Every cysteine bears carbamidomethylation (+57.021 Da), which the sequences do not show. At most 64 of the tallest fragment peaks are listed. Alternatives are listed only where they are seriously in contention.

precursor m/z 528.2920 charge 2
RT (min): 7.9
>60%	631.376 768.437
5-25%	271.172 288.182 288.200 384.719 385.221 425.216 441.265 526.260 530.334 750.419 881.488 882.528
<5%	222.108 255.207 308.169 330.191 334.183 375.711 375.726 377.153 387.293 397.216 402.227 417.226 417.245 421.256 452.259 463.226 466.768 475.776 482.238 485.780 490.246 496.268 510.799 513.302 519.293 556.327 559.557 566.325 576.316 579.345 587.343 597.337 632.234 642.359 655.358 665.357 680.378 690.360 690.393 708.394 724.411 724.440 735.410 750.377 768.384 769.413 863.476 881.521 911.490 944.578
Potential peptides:
1) SSLHTLELR (firm, 99%)
Theoretical neutral mass: 1054.5771 Da; Precursor error: -7.3 ppm; Intensity explained: 65%; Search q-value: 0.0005; Protein's organism: Mus musculus; Peptide ends: one end was not made by the enzyme; Order not fixed by the main ion series: none
Peak labels:
- y(2)-NH3+, 271.172
- y(2)+, 288.200
- y(6)-H2O++, 375.711
- y(6)++, 384.719
- y(3)+, 417.245
- b(4)+, 425.216
- y(7)++, 441.265
- y(8)-H2O++, 475.776
- y(4)-NH3+, 513.302
- precursor-H2O++, 519.293
- b(5)+, 526.260
- y(4)+, 530.334
- y(5)+, 631.376
- b(7)-H2O+, 750.377
- y(6)-H2O+, 750.419
- b(7)+, 768.384
- y(6)+, 768.437
- b(8)-H2O+, 863.476
- b(8)+, 881.488
- y(7)+, 881.521

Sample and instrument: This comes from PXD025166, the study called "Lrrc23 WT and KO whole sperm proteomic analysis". Derived from Mus musculus. Sample conditions: material: sperm; genotype: wild type; extract: urea lysate, trypsin digest. The peptides result from digestion with trypsin. Instrument used: timsTOF Pro.